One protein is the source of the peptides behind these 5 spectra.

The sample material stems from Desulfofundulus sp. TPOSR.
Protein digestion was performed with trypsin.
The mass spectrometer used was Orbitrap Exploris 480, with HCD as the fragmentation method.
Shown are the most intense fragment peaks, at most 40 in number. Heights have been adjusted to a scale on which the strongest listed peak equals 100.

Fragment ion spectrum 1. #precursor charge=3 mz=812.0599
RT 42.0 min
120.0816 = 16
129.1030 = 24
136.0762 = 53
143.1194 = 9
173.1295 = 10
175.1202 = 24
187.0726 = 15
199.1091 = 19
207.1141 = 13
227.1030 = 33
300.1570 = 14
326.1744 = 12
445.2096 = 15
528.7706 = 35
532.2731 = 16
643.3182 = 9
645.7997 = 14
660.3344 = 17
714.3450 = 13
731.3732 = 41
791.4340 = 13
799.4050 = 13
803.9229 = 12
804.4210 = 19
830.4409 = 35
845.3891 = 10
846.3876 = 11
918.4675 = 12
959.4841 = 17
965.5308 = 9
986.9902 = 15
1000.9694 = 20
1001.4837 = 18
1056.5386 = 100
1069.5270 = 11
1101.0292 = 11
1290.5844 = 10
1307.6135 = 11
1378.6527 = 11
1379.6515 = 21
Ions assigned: {"175.1202": "y1", "532.2731": "y4", "660.3344": "y5", "731.3732": "y6", "830.4409": "y7", "959.4841": "y8", "1056.5386": "y9", "528.7706": "y9++", "187.0726": "b2", "300.1570": "b3", "714.3450": "y6-NH3", "445.2096": "b4-H2O", "199.1091": "internal PE-CO", "227.1030": "internal PE", "326.1744": "internal PEV", "120.0816": "immonium F", "136.0762": "immonium Y"}
Interpretation: EGLYMIMHFNAAPEVAQELDR (99%)

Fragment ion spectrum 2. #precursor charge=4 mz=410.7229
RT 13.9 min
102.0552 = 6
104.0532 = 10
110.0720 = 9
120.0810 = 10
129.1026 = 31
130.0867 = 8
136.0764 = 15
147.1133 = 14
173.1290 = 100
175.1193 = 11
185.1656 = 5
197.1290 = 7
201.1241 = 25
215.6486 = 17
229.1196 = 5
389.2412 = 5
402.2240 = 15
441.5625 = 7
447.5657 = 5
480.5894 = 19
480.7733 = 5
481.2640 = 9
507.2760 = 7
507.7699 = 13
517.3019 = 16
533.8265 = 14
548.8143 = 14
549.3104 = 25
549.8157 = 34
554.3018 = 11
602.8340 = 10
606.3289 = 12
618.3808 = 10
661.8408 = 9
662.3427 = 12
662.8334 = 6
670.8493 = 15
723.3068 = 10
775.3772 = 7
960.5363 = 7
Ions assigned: {"147.1133": "y1", "389.2412": "y3", "618.3808": "y5", "960.5363": "y9", "480.7733": "y9++", "549.3104": "y10++", "606.3289": "y11++", "670.8493": "y12++", "447.5657": "y12+++", "480.5894": "y13+++", "201.1241": "b2", "129.1026": "y1-H2O", "130.0867": "y1-NH3", "661.8408": "y12-H2O++", "173.1290": "a2", "229.1196": "internal VE", "102.0552": "immonium E", "110.0720": "immonium H", "549.8157": "y10++ isotope", "662.3427": "y12-H2O++ isotope"}
Interpretation: SLVENHGGEVTKLEK (99%)

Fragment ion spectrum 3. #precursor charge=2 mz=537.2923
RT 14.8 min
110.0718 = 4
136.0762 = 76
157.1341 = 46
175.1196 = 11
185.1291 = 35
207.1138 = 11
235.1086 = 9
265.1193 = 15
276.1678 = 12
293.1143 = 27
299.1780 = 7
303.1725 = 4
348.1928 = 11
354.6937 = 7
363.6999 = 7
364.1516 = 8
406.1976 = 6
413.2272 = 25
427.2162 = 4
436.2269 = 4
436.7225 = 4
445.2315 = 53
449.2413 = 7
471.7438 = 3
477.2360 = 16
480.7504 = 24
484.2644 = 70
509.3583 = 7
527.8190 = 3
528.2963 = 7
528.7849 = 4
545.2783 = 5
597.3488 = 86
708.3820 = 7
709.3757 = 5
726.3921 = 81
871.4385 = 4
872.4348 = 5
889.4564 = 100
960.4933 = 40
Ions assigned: {"175.1196": "y1", "276.1678": "y2", "413.2272": "y3", "484.2644": "y4", "597.3488": "y5", "299.1780": "y5++", "726.3921": "y6", "363.6999": "y6++", "889.4564": "y7", "445.2315": "y7++", "960.4933": "y8", "480.7504": "y8++", "185.1291": "b2", "348.1928": "b3", "477.2360": "b4", "708.3820": "y6-H2O", "354.6937": "y6-H2O++", "871.4385": "y7-H2O", "872.4348": "y7-NH3", "436.2269": "y7-H2O++", "436.7225": "y7-NH3++", "471.7438": "y8-H2O++", "157.1341": "a2", "449.2413": "a4", "528.7849": "precursor-NH3++", "207.1138": "internal AY-CO", "235.1086": "internal AY", "265.1193": "internal YE-CO", "293.1143": "internal YE", "364.1516": "internal AYE", "406.1976": "internal YEI", "110.0718": "immonium H", "136.0762": "immonium Y"}
Interpretation: LAYEIAHTR (99%)

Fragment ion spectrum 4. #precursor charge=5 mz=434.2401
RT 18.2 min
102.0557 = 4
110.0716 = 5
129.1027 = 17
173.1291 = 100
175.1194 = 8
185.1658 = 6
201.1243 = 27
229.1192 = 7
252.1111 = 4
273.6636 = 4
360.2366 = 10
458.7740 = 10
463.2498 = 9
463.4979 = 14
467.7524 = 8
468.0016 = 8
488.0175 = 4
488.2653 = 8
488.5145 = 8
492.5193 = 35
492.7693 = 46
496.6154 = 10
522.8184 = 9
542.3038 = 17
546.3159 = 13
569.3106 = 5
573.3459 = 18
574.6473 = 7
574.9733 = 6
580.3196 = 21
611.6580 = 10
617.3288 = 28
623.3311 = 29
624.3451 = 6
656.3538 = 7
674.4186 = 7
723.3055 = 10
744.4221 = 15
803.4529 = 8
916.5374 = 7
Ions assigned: {"175.1194": "y1", "360.2366": "y3", "546.3159": "y4", "273.6636": "y4++", "674.4186": "y5", "803.4529": "y6", "916.5374": "y7", "458.7740": "y7++", "522.8184": "y8++", "573.3459": "y9++", "744.4221": "y13++", "496.6154": "y13+++", "542.3038": "y14+++", "580.3196": "y15+++", "623.3311": "y16+++", "656.3538": "y17+++", "201.1243": "b2", "173.1291": "a2", "229.1192": "internal VE", "252.1111": "internal NH", "102.0557": "immonium E", "110.0716": "immonium H"}
Interpretation: SLVENHGGEVTKLEKWGKR (99%)

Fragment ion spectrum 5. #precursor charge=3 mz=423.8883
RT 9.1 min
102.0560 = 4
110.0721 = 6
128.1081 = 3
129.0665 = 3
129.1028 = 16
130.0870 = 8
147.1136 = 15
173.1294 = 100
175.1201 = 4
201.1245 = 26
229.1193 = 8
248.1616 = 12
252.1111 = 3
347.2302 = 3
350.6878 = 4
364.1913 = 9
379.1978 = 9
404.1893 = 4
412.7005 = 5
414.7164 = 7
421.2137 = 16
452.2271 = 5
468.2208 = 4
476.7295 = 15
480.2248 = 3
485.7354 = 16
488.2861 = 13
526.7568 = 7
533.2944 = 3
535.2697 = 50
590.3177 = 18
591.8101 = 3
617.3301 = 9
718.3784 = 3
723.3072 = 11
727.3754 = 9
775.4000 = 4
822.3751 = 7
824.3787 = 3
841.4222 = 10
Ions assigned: {"147.1136": "y1", "248.1616": "y2", "347.2302": "y3", "533.2944": "y5", "590.3177": "y6", "727.3754": "y7", "364.1913": "y7++", "841.4222": "y8", "421.2137": "y8++", "485.7354": "y9++", "535.2697": "y10++", "591.8101": "y11++", "201.1245": "b2", "129.1028": "y1-H2O", "130.0870": "y1-NH3", "412.7005": "y8-NH3++", "476.7295": "y9-H2O++", "526.7568": "y10-NH3++", "173.1294": "a2", "229.1193": "internal VE", "252.1111": "internal NH", "480.2248": "internal VENH", "102.0560": "immonium E", "110.0721": "immonium H"}
Interpretation: SLVENHGGEVTK (99%)

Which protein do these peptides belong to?
Small ribosomal subunit protein bS6 (rpsF, A0A1M6D3X8, Desulfofundulus thermosubterraneus).

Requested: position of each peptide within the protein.
SLVENHGGEVTK (28-39), SLVENHGGEVTKLEK (28-42), SLVENHGGEVTKLEKWGKR (28-46), LAYEIAHTR (48-56), EGLYMIMHFNAAPEVAQELDR (57-77).

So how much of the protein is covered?
Of the 95 residues in the protein, the peptides cover 49, or 52%.